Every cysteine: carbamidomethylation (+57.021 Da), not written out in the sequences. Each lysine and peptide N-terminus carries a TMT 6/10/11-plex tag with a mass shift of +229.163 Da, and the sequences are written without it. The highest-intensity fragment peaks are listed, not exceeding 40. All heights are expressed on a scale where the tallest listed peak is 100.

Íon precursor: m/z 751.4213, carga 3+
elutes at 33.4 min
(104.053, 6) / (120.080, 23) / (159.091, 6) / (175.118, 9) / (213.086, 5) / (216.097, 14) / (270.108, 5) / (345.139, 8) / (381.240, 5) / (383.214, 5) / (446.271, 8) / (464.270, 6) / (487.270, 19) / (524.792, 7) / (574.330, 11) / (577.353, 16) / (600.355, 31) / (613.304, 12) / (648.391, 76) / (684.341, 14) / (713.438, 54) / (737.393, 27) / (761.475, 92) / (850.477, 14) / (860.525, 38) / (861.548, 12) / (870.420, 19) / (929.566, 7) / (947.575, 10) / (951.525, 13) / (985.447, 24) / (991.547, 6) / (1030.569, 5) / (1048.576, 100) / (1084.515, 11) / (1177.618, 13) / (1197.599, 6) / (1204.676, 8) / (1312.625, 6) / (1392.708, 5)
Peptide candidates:
1. SFLALVSQEPTLYQGTIR	99%
Modifications: only the fixed ones | Molecular formula: C100[13C]4H167N24[15N]O30 | Theoretical neutral mass: 2251.2415 Da | Mass error: +0.2 ppm | Bonds covered: 14 of 17 | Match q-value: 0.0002 | Species: Chaetomium thermophilum | Measured neutral mass: 2251.242 Da
What each peak is:
120.080	imm F
175.118	y1
216.097	internal SQ
345.139	internal SQE
446.271	y4
464.270	b2
524.792	y9++
574.330	y5
577.353	b3
648.391	b4
737.393	y6
761.475	b5
850.477	y7
929.566	b7-H2O
947.575	b7
951.525	y8
1030.569	y9-H2O
1048.576	y9
1177.618	y10
1204.676	b9
1392.708	y12

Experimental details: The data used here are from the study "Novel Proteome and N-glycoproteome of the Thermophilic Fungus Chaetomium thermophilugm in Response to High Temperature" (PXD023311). Sample organism: Thermochaetoides thermophila. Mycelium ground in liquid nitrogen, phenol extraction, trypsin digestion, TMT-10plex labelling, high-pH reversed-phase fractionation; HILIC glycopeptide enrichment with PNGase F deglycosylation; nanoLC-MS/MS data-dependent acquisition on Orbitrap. Experimental condition: strain: CGMCC 3.17990; material: mycelium; medium: CCM medium; time: 3 days growth; temperature: 30, 50 and 55 °C mixed in one TMT set; fraction: 10. Digestion enzyme: trypsin. Spectra were recorded on Q Exactive Plus using HCD fragmentation.